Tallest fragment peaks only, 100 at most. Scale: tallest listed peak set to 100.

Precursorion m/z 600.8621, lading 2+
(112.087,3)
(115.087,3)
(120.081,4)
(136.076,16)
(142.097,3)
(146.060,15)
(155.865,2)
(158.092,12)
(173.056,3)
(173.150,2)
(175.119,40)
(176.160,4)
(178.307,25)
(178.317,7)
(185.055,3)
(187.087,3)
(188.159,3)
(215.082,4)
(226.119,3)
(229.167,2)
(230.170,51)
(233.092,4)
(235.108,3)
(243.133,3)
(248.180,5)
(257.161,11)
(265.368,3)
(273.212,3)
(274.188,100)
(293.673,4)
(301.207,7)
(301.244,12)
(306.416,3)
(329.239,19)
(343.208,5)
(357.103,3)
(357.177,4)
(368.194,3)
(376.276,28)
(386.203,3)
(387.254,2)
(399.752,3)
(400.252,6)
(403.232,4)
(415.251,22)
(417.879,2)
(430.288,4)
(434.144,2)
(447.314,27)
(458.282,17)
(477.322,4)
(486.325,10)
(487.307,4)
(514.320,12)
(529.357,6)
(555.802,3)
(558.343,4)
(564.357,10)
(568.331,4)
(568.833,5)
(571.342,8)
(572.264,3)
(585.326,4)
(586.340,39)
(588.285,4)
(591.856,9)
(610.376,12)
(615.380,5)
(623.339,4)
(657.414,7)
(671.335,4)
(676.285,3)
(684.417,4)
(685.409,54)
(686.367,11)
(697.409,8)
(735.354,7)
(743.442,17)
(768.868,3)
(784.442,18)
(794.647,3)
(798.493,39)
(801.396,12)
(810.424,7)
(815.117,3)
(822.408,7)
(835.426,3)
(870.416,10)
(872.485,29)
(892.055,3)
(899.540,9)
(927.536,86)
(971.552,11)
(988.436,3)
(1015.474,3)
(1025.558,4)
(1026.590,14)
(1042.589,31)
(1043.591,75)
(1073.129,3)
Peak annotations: y1 +R (175.119), y2 +V (274.188), y3 +E (403.232), y5 +VL (615.380), y6 +Q (743.442), y7 +E (872.485), b1 +(+229.16)-V (329.239), b2 +E (458.282), b3 +Q (586.340), b4 +V (685.409), b5 +L (798.493), b6 +E (927.536), y1-NH3 (158.092), y2-NH3 (257.161), y3-NH3 (386.203), b3-H2O (568.331), a1 (301.244), a2 (430.288), a3 (558.343), a4 (657.414), a6 (899.540), parent-H2O^2 (591.856), int LE (243.133), int EQV (357.177), immonium R-NH3 (112.087), cleaved tag (230.170)
Likeliest peptide: (+229.16)-VEQVLEVR - 0.99
Molecular formula: C50[13C]4H94N13[15N]O16; Calculated monoisotopic mass: 1199.7077 Da; Error: +1.6 ppm; Intensity explained: 50%; Cleavages seen: 7 of 7; Source protein: DNA-directed RNA polymerase subunit beta'' (rpoC2, P56764)

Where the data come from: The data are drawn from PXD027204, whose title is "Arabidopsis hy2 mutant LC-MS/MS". organism=Arabidopsis thaliana. Recorded for this sample: strain: Col-4; material: seedlings; genotype: wild type; medium: half-strength Murashige and Skoog, 1% sucrose, agar; fraction: 5. Proteolysis: trypsin. Instrument and fragmentation method: Orbitrap Fusion Lumos, HCD.